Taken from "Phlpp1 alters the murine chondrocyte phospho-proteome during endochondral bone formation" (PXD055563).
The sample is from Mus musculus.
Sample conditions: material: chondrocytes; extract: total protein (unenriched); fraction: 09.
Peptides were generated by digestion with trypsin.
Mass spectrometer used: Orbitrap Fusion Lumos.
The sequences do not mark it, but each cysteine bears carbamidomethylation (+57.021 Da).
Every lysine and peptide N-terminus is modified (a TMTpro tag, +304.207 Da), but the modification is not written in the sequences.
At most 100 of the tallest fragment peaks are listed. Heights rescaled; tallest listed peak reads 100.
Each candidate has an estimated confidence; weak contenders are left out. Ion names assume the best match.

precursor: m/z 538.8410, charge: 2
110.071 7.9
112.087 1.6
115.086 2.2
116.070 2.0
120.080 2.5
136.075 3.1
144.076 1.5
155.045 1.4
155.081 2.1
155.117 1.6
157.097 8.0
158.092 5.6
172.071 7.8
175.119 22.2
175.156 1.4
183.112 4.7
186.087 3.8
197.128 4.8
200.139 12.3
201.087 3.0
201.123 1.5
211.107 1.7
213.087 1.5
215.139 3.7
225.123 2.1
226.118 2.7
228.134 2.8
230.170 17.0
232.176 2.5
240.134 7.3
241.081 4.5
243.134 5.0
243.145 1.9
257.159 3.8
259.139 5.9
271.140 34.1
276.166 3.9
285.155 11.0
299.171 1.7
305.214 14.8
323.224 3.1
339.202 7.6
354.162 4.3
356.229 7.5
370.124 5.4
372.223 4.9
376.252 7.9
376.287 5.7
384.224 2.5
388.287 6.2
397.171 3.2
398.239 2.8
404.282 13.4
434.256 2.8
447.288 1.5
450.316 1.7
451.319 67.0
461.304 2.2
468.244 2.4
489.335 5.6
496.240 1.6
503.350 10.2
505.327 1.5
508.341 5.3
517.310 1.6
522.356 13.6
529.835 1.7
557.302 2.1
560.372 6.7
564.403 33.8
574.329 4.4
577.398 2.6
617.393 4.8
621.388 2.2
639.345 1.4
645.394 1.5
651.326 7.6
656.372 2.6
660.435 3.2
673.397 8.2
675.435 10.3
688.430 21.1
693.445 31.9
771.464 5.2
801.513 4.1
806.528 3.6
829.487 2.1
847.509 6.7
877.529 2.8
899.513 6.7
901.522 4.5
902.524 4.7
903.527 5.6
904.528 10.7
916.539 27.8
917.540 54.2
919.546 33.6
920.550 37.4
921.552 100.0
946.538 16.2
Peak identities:
175.12,y1
276.17,y2
517.31,y4
574.33,y5
673.40,y6
404.28,b1
503.35,b2
560.37,b3
688.43,b4
801.51,b5
158.09,y1-17
259.14,y2-17
372.22,y3-17
557.30,y5-17
656.37,y6-17
376.29,a1
660.44,a4
529.84,prec-18^2
112.09,imm. R-17
305.21,cleaved tag
Ranked matches: {"VVGQLTR": "90%"}
Molecular formula: C41[13C]7H86N12[15N]2O13
Theoretical neutral mass: 1075.6674 Da
Explained intensity: 16%
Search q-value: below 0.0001
Protein match: PRKC apoptosis WT1 regulator protein (Pawr, Q925B0)
Protein positions: 327-333
Organism: Mus musculus